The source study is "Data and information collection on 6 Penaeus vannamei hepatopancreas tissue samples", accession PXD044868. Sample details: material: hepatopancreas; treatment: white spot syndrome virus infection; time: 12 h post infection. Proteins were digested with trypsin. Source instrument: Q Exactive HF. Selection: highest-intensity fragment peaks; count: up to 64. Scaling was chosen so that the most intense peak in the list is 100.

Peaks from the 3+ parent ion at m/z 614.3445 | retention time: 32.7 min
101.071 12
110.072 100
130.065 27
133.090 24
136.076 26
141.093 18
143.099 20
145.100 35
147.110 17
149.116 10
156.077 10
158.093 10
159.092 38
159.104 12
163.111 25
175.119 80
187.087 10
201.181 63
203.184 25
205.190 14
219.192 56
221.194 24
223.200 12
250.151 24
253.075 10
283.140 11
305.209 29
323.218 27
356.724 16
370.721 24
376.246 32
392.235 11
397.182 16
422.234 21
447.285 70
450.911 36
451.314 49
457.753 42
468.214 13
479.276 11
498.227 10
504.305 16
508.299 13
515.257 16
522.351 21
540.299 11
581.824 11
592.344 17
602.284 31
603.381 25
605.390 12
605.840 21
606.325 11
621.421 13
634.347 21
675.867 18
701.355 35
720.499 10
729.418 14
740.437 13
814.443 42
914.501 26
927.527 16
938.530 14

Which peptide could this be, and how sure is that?
(itraq8)-AAPGQNAILVSPQDR (firm)

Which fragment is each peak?
y1+ = 175.12, b2+ = 447.29, y7+ = 814.44, y6+ = 701.36, b1+ = 376.25, y5+ = 602.28, whole tag = 305.21, b7+ = 914.50, PGQN internal = 397.18, y4+ = 515.26, y8+ = 927.53, b5+ = 729.42, immonium Q = 101.07, PGQ internal = 283.14, y4-NH3+ = 498.23, y1-NH3+ = 158.09

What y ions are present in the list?
y1, y4, y5, y6, y7 and y8.